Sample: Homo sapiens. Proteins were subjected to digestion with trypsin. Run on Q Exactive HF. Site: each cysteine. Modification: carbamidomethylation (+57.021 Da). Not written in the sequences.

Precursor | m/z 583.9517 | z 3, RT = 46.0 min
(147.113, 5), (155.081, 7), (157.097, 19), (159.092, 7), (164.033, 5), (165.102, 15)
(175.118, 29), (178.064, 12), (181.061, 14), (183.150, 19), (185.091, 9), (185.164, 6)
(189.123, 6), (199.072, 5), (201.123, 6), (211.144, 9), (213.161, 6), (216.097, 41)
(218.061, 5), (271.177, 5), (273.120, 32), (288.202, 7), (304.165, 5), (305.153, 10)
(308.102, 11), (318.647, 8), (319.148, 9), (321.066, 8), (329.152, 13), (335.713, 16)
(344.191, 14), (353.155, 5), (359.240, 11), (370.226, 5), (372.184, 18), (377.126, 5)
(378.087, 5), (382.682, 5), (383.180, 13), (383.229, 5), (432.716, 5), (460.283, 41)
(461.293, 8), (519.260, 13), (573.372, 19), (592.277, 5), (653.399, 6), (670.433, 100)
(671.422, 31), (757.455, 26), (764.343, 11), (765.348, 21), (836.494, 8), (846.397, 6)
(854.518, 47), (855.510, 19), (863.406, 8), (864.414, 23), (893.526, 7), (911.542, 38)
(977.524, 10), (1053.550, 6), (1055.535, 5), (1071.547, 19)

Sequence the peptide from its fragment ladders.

The precursor, m/z 583.9517 with charge state 3+, has neutral mass 1748.833 Da.

y series | from C-terminus | start H2O + H+ (19.018):
y1 175.118: +156.100 = R
y2 288.202: +113.084 = L/I
y3 359.240: +71.038 = A
y4 460.283: +101.043 = T
y5 573.372: +113.089 = L/I
y6 670.433: +97.061 = P
y7 757.455: +87.022 = S
y8 854.518: +97.063 = P
y9 911.542: +57.024 = G
From the last y ion up to MH+: 838.30 = unidentified residues

The b ions, taken from the N-terminus, build up from a proton (1.007):
b2 216.097: +215.090 = a gap that fits N + T, or Q + S (order open)
b3 273.120: +57.023 = G
b4 372.184: +99.064 = V
b5 519.260: +147.076 = F

From b 519.260, y 911.542 and the neutral mass: 320.05 = a mass that would fit C(+57.02) + C(+57.02)

Reading, N- to C-terminus: (215.090 Da)GVF(320.05 Da)GPSPLTALR (unresolved stretches are given as masses). Each L may be isoleucine.

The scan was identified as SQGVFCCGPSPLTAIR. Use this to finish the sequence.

The gap of 215.090 is SQ, calculated 215.091.
The gap of 320.05 is C(+57.02)C(+57.02), calculated 320.061.
The whole peptide comes to 1748.834 Da, against 1748.833 measured.

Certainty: very strong, 99%
Annotated peaks: int(GP) (155.08), int(GV) (157.10), y(1) (175.12), int(PL-CO) (183.15), int(PS) (185.09), b(2)-NH3 (199.07), int(PL) (211.14), b(2) (216.10), int(CG) (218.06), y(2)-NH3 (271.18), b(3) (273.12), y(2) (288.20), int(GVF) (304.17), int(CC) (321.07), y(6)^2 (335.71), a(4) (344.19), y(3) (359.24), y(7)-H2O^2 (370.23), b(4) (372.18), int(CCG) (378.09), int(PLTA) (383.23), y(4) (460.28), b(5) (519.26), y(5) (573.37), y(6)-NH3 (653.40), y(6) (670.43), y(7) (757.46), y(8)-H2O (836.49), y(8) (854.52), y(9)-H2O (893.53), y(9) (911.54), y(10)-H2O (1053.55), y(10) (1071.55)